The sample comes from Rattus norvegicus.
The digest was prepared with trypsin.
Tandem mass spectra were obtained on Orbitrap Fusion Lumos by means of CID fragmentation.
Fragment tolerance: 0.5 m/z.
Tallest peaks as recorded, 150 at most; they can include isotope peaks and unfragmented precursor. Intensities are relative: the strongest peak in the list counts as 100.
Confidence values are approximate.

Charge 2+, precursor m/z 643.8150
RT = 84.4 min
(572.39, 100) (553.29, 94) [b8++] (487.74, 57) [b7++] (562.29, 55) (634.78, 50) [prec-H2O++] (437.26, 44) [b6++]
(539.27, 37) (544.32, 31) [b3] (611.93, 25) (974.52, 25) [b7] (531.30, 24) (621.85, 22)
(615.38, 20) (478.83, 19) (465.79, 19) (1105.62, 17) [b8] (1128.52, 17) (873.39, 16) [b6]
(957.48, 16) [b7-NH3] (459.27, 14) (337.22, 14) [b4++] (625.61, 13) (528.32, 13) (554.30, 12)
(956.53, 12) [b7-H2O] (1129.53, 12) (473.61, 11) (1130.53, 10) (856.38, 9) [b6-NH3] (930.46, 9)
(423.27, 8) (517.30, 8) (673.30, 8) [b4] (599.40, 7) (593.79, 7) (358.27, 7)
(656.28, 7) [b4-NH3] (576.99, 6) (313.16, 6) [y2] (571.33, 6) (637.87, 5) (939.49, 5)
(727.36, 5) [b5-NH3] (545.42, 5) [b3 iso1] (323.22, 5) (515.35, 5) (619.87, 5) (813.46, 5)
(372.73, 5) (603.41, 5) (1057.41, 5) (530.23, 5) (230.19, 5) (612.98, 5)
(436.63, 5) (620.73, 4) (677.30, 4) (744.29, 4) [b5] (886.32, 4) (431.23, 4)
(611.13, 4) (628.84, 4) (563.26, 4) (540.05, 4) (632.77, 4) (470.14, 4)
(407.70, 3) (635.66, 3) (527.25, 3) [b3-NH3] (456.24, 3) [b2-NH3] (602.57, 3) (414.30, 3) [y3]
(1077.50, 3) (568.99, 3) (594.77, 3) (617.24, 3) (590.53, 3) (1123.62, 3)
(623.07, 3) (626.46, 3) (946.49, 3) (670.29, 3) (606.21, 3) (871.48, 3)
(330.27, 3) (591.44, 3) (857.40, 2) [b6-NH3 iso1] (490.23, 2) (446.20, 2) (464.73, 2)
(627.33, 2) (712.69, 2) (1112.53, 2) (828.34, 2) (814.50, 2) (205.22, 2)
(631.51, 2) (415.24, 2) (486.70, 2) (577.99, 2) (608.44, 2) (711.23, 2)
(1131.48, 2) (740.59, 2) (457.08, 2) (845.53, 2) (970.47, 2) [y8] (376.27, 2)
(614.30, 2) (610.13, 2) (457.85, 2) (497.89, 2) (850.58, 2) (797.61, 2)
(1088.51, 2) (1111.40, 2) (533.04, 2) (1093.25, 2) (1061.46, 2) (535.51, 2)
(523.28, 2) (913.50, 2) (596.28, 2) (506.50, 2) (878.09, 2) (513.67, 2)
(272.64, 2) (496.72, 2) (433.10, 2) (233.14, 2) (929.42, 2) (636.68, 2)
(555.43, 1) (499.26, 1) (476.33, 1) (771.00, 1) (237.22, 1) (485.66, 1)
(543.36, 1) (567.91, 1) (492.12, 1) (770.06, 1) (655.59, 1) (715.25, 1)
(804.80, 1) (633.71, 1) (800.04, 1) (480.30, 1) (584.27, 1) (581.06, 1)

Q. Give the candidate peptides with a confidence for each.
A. {"(+229.16)-SRAEAETMY": "99%"}